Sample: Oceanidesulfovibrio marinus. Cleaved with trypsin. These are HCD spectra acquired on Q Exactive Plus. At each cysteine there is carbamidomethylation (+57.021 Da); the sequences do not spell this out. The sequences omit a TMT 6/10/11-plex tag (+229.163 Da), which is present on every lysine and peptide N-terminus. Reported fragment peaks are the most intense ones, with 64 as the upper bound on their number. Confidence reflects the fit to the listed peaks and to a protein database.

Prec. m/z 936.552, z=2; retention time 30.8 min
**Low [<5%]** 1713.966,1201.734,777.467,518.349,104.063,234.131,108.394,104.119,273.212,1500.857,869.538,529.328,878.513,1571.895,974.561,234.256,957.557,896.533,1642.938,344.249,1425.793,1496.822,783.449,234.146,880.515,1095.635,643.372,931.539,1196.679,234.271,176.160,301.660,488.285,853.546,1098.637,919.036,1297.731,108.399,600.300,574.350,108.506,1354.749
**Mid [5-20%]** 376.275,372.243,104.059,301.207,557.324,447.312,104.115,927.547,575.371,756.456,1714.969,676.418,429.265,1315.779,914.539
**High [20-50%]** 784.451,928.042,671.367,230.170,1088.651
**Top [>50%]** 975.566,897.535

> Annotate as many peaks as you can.
230.170 [whole tag] | 273.212 [a1+] | 301.207 [b1+] | 344.249 [a2+] | 372.243 [b2+] | 376.275 [y1+] | 429.265 [b3+] | 447.312 [y2+] | 488.285 [y8++] | 518.349 [y3+] | 529.328 [a4+] | 557.324 [b4+] | 575.371 [y4+] | 643.372 [a5+] | 671.367 [b5+] | 676.418 [y5+] | 756.456 [a6+] | 777.467 [y6+] | 784.451 [b6+] | 869.538 [a7+] | 878.513 [y7+] | 880.515 [b7-NH3+] | 897.535 [b7+] | 927.547 [precursor-H2O++] | 928.042 [precursor-NH3++] | 957.557 [y8-H2O+] | 975.566 [y8+] | 1088.651 [y9+] | 1095.635 [b9+] | 1196.679 [b10+] | 1201.734 [y10+] | 1297.731 [b11+] | 1315.779 [y11+] | 1354.749 [b12+] | 1425.793 [b13+] | 1496.822 [b14+] | 1500.857 [y13+] | 1571.895 [y14+]

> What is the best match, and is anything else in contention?
AAGQNIIPTTTGAAK
Estimated confidence: 0.99